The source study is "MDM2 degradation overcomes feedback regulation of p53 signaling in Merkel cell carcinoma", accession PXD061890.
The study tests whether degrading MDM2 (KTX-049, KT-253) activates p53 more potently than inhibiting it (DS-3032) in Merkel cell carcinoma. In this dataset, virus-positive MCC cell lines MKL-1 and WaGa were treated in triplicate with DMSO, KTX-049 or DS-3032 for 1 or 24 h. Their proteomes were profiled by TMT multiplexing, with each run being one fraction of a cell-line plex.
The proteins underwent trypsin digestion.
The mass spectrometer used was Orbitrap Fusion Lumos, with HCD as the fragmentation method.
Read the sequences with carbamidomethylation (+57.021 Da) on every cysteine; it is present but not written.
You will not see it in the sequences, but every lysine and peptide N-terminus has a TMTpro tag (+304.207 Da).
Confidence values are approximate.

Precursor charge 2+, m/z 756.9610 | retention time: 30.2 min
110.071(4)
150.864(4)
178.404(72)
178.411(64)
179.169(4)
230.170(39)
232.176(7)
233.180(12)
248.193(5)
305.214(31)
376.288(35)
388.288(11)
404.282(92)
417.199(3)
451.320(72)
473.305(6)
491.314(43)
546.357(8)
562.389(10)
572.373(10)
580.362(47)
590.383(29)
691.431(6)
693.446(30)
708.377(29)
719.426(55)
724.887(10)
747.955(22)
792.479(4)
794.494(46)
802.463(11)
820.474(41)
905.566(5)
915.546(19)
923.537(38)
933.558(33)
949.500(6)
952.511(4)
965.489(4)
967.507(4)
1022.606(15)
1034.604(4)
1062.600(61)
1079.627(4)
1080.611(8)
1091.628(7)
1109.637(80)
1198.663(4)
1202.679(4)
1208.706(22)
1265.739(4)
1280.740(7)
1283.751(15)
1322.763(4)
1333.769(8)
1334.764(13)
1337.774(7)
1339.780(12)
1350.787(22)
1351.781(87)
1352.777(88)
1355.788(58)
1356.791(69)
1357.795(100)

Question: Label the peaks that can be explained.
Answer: 451.320 y1 +K; 580.362 y2 +E; 693.446 y3 +L; 794.494 y4 +T; 923.537 y5 +E; 1022.606 y6 +V; 1109.637 y7 +S; 404.282 b1 +V; 491.314 b2 +S; 590.383 b3 +V; 719.426 b4 +E; 820.474 b5 +T; 933.558 b6 +L; 1062.600 b7 +E; 1091.628 y7-18; 473.305 b2-18; 572.373 b3-18; 802.463 b5-18; 915.546 b6-18; 376.288 a1; 562.389 a3; 691.431 a4; 792.479 a5; 905.566 a6; 1034.604 a7; 747.955 precursor-18^2; 417.199 int(SVET); 305.214 cleaved tag

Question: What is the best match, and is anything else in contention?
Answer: VSVETLEK
Confidence: 99%

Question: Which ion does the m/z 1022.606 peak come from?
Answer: m/z 1022.606 is identified as y6, representing the last 6 residues (VETLEK), charge 1+.

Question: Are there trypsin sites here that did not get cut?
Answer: No site was missed.

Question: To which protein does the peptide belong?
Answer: Protein diaphanous homolog 3 (DIAPH3, Q9NSV4), residues 913 to 920.

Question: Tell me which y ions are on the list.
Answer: y1, y2, y3, y4, y5, y6 and y7.